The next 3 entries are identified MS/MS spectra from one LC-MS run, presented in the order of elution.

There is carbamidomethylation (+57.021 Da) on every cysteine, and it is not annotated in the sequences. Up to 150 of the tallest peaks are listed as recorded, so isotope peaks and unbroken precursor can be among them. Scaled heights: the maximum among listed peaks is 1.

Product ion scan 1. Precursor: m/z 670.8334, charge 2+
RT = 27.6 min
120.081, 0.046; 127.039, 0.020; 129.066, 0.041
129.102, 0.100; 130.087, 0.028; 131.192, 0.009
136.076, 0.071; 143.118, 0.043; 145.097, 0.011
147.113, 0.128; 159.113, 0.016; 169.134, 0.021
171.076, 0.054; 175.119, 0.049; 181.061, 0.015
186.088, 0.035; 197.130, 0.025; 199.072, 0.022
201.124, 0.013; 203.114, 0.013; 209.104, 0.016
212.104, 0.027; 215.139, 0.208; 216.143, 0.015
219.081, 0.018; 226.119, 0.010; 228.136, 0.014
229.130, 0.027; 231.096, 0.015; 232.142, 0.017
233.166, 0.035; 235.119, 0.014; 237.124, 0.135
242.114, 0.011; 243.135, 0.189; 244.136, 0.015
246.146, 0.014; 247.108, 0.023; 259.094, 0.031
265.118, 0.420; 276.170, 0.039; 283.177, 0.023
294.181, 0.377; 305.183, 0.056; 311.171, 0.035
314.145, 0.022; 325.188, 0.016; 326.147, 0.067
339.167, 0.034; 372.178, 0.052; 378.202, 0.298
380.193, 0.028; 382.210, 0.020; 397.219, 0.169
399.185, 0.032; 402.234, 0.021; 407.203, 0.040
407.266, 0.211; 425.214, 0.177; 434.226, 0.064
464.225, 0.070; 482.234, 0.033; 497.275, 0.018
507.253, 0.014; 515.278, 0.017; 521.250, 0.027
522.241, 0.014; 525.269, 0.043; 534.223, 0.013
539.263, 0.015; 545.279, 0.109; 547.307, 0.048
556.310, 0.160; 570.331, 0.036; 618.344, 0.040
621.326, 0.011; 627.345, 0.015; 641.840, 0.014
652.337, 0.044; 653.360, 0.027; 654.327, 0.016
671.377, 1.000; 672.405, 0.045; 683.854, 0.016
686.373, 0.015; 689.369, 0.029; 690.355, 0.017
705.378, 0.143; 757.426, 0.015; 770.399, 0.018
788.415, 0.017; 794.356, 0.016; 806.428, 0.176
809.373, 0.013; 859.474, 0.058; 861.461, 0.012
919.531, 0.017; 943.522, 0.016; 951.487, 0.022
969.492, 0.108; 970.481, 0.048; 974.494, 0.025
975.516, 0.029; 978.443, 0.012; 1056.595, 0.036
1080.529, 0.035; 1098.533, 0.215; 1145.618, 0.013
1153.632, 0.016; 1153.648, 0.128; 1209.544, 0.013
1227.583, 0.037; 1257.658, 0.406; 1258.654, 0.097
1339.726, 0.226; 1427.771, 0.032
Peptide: LEQ(+0.98)YTSAIEGTK
ID confidence: confident, 99%
Molecular formula: C58H93N13O23
Mass error: +1.1 ppm
Bonds covered: 10 of 11
Fragment matches:
y1-18	129.102
y1-17	130.087
imm Y	136.076
y1	147.113
a2	215.139
a2 iso1	216.143
b2	243.135
b2 iso1	244.136
y3	305.183
b3	372.178
y4	434.226
y5	547.307
y6	618.344
y7	705.378
y8-18	788.415
b7	794.356
y8	806.428
y9-18	951.487
y9	969.492
y10-18	1080.529
y10	1098.533
y11	1227.583

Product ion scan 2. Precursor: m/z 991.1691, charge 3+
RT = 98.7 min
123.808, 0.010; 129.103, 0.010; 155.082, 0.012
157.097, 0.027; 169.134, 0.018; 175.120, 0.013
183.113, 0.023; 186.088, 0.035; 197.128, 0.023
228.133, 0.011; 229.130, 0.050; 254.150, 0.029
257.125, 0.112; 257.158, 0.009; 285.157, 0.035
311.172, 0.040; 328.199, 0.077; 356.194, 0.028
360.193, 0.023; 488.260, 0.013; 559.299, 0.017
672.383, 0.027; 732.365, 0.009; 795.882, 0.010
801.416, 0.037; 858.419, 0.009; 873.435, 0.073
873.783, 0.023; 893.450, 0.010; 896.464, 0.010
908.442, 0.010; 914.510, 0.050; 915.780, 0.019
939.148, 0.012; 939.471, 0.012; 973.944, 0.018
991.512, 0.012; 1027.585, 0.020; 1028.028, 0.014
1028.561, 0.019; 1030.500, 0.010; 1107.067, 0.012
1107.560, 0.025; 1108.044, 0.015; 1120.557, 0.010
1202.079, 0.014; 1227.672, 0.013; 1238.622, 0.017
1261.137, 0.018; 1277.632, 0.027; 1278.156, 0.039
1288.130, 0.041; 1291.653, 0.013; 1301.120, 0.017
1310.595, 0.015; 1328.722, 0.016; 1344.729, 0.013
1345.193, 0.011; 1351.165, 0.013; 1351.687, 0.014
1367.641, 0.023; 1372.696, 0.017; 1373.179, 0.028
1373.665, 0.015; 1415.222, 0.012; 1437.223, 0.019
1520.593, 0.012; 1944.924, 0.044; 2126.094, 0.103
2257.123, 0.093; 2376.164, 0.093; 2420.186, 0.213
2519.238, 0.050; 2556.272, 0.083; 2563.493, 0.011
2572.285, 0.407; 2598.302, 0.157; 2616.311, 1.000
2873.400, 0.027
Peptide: VGAGAPVYMAAVLEYLTAEILELAGNAAR, carrying a calcium ion in place of two protons (+37.947 Da) at an undetermined site
ID confidence: probable, 90%
Fragment matches:
a2	129.103
b2	157.097
internal PV-28	169.134
y1	175.120
internal NA	186.088
internal PV	197.128
b3	228.133
y2-17	229.130
internal NAA	257.125
b4	285.157
a5	328.199
b5	356.194
internal PVY	360.193
y5	488.260
y6	559.299
y7	672.383
y8	801.416
y9	914.510
y27(3+)	939.148
y10	1027.585
y19(2+)	1028.028
y21-17(2+)	1120.557
y22-17(2+)	1202.079
y12	1227.672
y13	1328.722
b14	1367.641
y26(2+)	1372.696
b19	1944.924
y20	2126.094
y21	2257.123
y22	2420.186
y23	2519.238
y24-18	2598.302
y24	2616.311

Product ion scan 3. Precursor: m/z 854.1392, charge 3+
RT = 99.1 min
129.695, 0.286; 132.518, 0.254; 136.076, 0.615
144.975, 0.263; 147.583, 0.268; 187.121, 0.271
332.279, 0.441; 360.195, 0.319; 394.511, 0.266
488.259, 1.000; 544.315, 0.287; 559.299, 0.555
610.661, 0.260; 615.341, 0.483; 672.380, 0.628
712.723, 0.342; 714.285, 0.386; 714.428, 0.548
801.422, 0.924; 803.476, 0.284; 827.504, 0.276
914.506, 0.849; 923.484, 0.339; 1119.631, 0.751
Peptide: PVYLAAVLEYLTAEILELAGNAAR
ID confidence: probable, 90%
Molecular formula: C118H190N28O35
Mass error: +0.4 ppm
Bonds covered: 9 of 23
Fragment matches:
imm Y	136.076
b3	360.195
y5	488.259
b5	544.315
y6	559.299
y7	672.380
b7	714.428
y8	801.422
b8	827.504
y9	914.506

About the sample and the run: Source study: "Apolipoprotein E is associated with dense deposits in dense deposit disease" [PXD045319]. Organism of origin: Homo sapiens. Experimental condition: material: laser-microdissected glomeruli (FFPE kidney biopsy). The proteins were cleaved with trypsin.